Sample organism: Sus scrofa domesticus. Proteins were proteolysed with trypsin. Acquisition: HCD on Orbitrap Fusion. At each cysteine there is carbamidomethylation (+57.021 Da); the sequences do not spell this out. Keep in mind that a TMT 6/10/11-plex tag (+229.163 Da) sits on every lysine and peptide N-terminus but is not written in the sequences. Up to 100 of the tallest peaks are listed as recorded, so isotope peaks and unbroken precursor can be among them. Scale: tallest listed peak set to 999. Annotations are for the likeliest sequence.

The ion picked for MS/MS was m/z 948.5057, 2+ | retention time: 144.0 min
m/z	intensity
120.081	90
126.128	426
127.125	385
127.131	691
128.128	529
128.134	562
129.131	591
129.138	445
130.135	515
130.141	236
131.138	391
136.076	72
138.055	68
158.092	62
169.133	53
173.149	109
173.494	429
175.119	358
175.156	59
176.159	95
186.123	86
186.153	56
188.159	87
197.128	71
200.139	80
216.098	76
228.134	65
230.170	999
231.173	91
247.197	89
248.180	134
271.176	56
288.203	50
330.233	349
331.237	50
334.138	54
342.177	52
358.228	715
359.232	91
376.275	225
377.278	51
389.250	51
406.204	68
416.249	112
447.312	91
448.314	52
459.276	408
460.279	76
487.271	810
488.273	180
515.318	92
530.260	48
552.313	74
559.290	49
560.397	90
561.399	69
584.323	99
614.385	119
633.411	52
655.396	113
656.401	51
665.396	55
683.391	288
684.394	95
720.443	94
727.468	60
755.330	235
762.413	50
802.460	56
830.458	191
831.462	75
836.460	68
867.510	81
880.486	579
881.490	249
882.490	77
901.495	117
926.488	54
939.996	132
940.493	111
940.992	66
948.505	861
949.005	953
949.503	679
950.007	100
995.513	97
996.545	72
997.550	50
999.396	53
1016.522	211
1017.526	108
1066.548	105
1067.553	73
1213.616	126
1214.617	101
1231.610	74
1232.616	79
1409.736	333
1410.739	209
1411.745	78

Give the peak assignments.
- 175.119: y1
- 288.203: y2
- 389.250: y3
- 552.313: y4
- 665.396: y5
- 880.486: y7
- 995.513: y8
- 1066.548: y9
- 1213.616: y10
- 1409.736: y12
- 358.228: b1
- 487.271: b2
- 584.323: b3
- 683.391: b4
- 830.458: b5
- 901.495: b6
- 1016.522: b7
- 1231.610: b9
- 158.092: y1-NH3
- 271.176: y2-NH3
- 762.413: y6-NH3
- 330.233: a1
- 459.276: a2
- 655.396: a4
- 802.460: a5
- 939.996: p-NH3²⁺
- 948.505: p²⁺
- 169.133: PV-CO internal
- 197.128: PV internal
- 200.139: NI-CO internal
- 216.098: TN internal
- 228.134: NI internal
- 334.138: FAD internal
- 530.260: PVFAD internal
- 120.081: imm(F)
- 136.076: imm(Y)
- 230.170: whole tag
- 126.128: reporter ion
- 127.125: reporter ion
- 127.131: reporter ion
- 128.128: reporter ion
- 128.134: reporter ion
- 129.131: reporter ion
- 129.138: reporter ion
- 130.135: reporter ion
- 130.141: reporter ion
- 131.138: reporter ion
- 231.173: whole tag isotope
- 331.237: a1 isotope
- 359.232: b1 isotope
- 460.279: a2 isotope
- 488.273: b2 isotope
- 656.401: a4 isotope
- 684.394: b4 isotope
- 831.462: b5 isotope
- 881.490: y7 isotope
- 882.490: y7 2nd isotope
- 940.493: p-NH3²⁺ isotope
- 940.992: p-NH3²⁺ 2nd isotope
- 949.005: p²⁺ isotope
- 949.503: p²⁺ 2nd isotope
- 950.007: p²⁺ 3rd isotope
- 1017.526: b7 isotope
- 1067.553: y9 isotope
- 1214.617: y10 isotope
- 1232.616: b9 isotope
- 1410.739: y12 isotope
- 1411.745: y12 2nd isotope

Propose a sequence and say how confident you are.
QEPVFADTNIYTLR
Probability: 99%
Not ruled out: none in contention

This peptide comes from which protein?
[histone H3]-lysine(4) N-trimethyltransferase (A0A8D0IWG3), residues 388 to 401 (not unique: other genes encoding it, 9).

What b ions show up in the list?
b1, b2, b3, b4, b5, b6, b7 and b9.